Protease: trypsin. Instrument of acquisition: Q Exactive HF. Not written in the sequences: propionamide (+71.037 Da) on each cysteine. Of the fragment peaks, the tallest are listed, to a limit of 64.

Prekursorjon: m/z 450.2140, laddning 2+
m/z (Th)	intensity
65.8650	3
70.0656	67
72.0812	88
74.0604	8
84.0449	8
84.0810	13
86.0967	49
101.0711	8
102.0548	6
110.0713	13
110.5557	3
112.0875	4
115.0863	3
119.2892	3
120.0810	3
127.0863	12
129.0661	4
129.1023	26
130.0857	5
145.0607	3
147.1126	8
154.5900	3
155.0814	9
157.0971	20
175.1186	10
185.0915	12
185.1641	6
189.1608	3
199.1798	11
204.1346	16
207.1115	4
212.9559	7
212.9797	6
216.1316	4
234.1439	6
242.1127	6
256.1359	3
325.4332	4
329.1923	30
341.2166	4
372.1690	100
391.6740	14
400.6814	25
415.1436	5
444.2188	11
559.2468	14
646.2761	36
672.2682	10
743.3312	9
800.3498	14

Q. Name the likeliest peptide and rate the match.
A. {"VGPSDDGPR": "99%"}

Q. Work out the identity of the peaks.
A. 70.0656 -> imm(P), 72.0812 -> imm(V), 112.0875 -> imm(R-NH3), 127.0863 -> internal GP-CO, 129.1023 -> a2, 155.0814 -> internal GP, 157.0971 -> b2, 175.1186 -> y1, 185.0915 -> internal PS, 242.1127 -> internal GPS, 329.1923 -> y3, 372.1690 -> y7^2+, 391.6740 -> y8-H2O^2+, 400.6814 -> y8^2+, 415.1436 -> internal PSDD, 444.2188 -> y4, 559.2468 -> y5, 646.2761 -> y6, 743.3312 -> y7, 800.3498 -> y8

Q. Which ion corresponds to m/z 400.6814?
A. The peak at m/z 400.6814 is y8^2+: the last 8 residues (GPSDDGPR), charge 2+.

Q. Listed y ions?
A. y1, y3, y4, y5, y6, y7 and y8.

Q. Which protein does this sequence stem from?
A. Phosphoinositide 3-kinase regulatory subunit 4 (PIK3R4, A6QLW1), residues 1310 to 1318.

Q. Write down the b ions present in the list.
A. b2.